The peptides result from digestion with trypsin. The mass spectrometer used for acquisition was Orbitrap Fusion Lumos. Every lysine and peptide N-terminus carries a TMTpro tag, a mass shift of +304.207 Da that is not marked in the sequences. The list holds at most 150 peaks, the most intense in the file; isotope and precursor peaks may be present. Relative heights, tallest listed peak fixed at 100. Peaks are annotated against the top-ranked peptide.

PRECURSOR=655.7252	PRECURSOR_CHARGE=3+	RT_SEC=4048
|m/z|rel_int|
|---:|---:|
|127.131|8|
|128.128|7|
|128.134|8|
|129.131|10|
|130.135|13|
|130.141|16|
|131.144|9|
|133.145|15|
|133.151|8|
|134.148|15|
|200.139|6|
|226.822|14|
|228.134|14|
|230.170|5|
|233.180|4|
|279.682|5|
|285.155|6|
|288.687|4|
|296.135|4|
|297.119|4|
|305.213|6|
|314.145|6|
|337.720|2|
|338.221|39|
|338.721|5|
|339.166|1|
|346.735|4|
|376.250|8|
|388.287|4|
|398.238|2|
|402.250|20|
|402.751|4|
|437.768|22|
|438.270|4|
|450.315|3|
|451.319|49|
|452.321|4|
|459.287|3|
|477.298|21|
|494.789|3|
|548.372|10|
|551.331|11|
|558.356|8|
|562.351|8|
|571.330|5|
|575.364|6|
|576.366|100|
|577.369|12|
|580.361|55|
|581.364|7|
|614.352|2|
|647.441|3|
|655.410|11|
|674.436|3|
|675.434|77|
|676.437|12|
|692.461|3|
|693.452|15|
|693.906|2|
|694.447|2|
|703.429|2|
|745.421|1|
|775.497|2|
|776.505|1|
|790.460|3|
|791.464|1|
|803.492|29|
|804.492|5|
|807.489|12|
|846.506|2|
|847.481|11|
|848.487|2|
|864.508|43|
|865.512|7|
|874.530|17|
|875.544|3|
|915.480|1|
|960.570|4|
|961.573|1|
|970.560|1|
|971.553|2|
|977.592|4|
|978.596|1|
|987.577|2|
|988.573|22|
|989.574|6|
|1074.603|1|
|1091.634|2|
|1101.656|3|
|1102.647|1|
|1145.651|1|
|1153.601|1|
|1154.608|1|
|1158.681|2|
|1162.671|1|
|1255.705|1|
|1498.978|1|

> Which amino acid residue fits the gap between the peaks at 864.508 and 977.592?
The observed gap, 113.084, agrees with the residue mass of leucine or isoleucine (L/I), 113.084.

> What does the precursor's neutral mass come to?
Evaluating 3 × (m/z − 1.00728) gives 1964.154 Da.

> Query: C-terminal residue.
K (lysine).

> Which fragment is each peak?
127.131 tag reporter, 128.128 tag reporter, 128.134 tag reporter, 129.131 tag reporter, 130.135 tag reporter, 130.141 tag reporter, 131.144 tag reporter, 133.145 tag reporter, 133.151 tag reporter, 134.148 tag reporter, 200.139 int(VQ-CO), 228.134 int(VQ), 285.155 int(NIG), 305.213 intact tag, 314.145 int(QAN), 338.221 y3-H2O^2+, 338.721 y3-H2O^2+ iso1, 376.250 b1, 398.238 int(VVQA), 451.319 y1, 452.321 y1 iso1, 459.287 b2-H2O, 477.298 b2, 548.372 a3, 558.356 b3-H2O, 562.351 y2-H2O, 576.366 b3, 577.369 b3 iso1, 580.361 y2, 581.364 y2 iso1, 647.441 a4, 675.434 b4, 676.437 b4 iso1, 693.452 y3, 775.497 a5, 776.505 a5 iso1, 790.460 y4-NH3, 791.464 y4-NH3 iso1, 803.492 b5, 804.492 b5 iso1, 807.489 y4, 846.506 y5-H2O, 847.481 y5-NH3, 848.487 y5-NH3 iso1, 864.508 y5, 865.512 y5 iso1, 874.530 b6, 960.570 y6-NH3, 961.573 y6-NH3 iso1, 970.560 b7-H2O, 971.553 b7-NH3, 977.592 y6, 978.596 y6 iso1, 988.573 b7, 989.574 b7 iso1, 1074.603 y7-NH3, 1091.634 y7, 1101.656 b8, 1145.651 y8-NH3, 1158.681 b9, 1162.671 y8

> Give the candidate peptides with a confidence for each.
ATVVQANIGNLEK
Estimated confidence: 0.99
Could also be: -

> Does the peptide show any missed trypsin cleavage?
Zero missed sites.